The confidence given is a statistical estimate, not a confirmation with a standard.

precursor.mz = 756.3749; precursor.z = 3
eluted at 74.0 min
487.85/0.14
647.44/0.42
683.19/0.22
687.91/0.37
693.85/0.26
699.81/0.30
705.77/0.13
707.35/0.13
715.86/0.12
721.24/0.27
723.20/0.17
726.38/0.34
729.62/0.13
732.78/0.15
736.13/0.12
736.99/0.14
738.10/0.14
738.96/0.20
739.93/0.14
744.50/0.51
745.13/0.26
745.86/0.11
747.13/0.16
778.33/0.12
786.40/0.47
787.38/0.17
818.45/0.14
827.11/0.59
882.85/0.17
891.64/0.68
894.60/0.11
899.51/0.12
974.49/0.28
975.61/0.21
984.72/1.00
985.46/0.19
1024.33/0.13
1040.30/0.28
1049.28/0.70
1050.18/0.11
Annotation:
- y7, 721.24
- y8 +G, 778.33
- y10 +PV, 974.49
- y10++, 487.85
- y16++, 818.45
- y17++ +Q, 882.85
- b12++, 647.44
- b18-H2O++, 894.60
- y10 isotope, 975.61
Shortlist:
#1 MAGPFQEVAFNTPVGATSAPFK 60%
Precursor neutral mass: 2266.103 Da

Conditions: Proteolysis: trypsin. For these spectra the fragmentation method was CID. Expect fragment mass errors of up to 0.5 m/z.